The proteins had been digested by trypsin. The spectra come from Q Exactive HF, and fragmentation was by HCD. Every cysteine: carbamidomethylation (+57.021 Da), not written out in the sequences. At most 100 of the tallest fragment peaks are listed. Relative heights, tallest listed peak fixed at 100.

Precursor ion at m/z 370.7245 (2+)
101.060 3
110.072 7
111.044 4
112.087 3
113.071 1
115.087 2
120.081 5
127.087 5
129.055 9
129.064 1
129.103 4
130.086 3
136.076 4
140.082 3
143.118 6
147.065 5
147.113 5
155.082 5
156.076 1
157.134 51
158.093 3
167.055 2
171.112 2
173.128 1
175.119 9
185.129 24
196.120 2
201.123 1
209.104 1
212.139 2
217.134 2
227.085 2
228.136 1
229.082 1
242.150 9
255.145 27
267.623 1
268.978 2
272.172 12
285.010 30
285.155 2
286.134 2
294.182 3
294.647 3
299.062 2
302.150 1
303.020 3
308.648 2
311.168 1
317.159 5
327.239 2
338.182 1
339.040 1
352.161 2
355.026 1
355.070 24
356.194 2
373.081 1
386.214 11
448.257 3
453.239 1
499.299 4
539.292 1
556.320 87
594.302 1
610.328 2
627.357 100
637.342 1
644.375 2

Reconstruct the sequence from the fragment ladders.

Precursor m/z = 370.7245, charge = 2+, neutral mass = 739.434 Da.

y ions, from the C-terminus, starting at water plus a proton (19.018):
y1 175.119: +156.101 = R
y2 272.172: +97.053 = P
y3 386.214: +114.042 = N
y4 499.299: +113.085 = L/I
y5 556.320: +57.021 = G
y6 627.357: +71.037 = A
From the last y ion up to MH+: 113.08 = L/I

b series (read from the N-terminus; start 1.007, a proton):
b2 185.129: +184.122 = a gap consistent with A + L/I
b3 242.150: +57.021 = G

The matched sequence, IAGINPR, has a theoretical mass of 739.434 Da. The ladders do not distinguish L from I.

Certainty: 0.99
Ion assignments:
112.087 → R-NH3 immonium
129.064 → int(AG)
143.118 → int(GI-CO)
157.134 → a2
158.093 → y1-NH3
171.112 → int(GI)
175.119 → y1
185.129 → b2
228.136 → int(IN)
242.150 → b3
255.145 → y2-NH3
272.172 → y2
285.155 → int(GIN)
356.194 → int(AGIN)
386.214 → y3
499.299 → y4
539.292 → y5-NH3
556.320 → y5
610.328 → y6-NH3
627.357 → y6